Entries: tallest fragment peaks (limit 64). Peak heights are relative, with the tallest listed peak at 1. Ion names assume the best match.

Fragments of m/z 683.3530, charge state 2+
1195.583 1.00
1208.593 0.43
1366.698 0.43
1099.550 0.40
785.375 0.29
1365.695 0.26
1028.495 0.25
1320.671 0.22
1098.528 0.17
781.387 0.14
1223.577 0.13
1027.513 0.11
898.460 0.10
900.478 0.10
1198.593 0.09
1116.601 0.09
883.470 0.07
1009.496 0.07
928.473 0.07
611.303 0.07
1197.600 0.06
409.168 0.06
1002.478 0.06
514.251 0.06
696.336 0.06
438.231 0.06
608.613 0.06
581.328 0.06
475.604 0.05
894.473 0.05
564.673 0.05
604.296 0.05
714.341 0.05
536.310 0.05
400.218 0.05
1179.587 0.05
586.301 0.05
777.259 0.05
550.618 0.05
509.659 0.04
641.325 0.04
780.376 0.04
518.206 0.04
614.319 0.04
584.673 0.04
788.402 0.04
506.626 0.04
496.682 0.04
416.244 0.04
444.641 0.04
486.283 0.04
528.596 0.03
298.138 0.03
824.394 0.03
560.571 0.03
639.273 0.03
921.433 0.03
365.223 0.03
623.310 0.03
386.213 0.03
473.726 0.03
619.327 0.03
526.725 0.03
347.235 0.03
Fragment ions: [(298.138, "int PAE"), (438.231, "y4+"), (514.251, "y9++"), (581.328, "b5+"), (611.303, "int PAELAE"), (696.336, "y6-H2O+"), (714.341, "y6+"), (785.375, "y7+"), (898.460, "y8+"), (900.478, "a8+"), (928.473, "b8+"), (1009.496, "y9-H2O+"), (1027.513, "y9+"), (1098.528, "y10+"), (1195.583, "y11+"), (1365.695, "prec+"), (1366.698, "prec+ M+1")]
Top candidate: (cam)-LPAELAEFYGAK (prob. 90%)
Modified residues: carbamidomethylation on the N-terminus
Formula: C64H96N14O19
Monoisotopic mass: 1364.6976 Da
Mass error: -4.5 ppm
Stretches of unproven order: E7-F8, Y9-K12

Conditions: Proteins were digested with trypsin. Mass spectrometer used: timsTOF Pro.